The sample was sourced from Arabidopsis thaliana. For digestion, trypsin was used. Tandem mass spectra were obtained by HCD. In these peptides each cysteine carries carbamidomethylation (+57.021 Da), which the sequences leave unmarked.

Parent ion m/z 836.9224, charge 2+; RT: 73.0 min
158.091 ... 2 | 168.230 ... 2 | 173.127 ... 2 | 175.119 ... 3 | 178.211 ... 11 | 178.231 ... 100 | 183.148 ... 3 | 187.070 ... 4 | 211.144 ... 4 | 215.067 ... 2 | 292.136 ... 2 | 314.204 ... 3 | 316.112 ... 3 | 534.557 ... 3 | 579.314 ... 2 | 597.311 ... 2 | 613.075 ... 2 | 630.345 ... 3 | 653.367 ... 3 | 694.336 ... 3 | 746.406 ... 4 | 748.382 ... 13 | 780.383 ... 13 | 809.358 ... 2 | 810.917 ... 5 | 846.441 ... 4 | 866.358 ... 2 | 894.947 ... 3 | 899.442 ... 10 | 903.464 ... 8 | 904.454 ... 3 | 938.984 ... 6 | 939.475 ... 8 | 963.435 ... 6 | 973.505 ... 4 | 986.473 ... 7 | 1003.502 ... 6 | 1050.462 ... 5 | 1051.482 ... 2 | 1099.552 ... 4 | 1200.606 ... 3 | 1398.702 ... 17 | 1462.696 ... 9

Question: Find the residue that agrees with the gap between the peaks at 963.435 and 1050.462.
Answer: The residue matching the gap of 87.027 is serine (S), residue mass 87.032.

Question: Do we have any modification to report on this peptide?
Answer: Affirmative: oxidation on M11.

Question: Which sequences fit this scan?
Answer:
  LPPTTLSPGDM[Oxidation]VCIR | 99%

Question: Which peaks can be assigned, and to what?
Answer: 158.091 y1-NH3+; 175.119 y1+; 183.148 a2+; 211.144 b2+; 694.336 y5+; 748.382 y14-CH4SO++; 780.383 y14++; 809.358 y6+; 899.442 y8-CH4SO+; 963.435 y8+; 986.473 y9-CH4SO+; 1050.462 y9+; 1099.552 y10-CH4SO+; 1200.606 y11-CH4SO+; 1398.702 y13-CH4SO+; 1462.696 y13+

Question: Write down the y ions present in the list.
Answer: y1, y5, y6, y8, y9, y13 and y14.

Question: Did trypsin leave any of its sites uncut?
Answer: It has none.

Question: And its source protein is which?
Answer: Helicase ATP-binding domain-containing protein (AXX17_At5g33380, A0A178UJD5), residues 351 to 365 (shared; other genes: 5).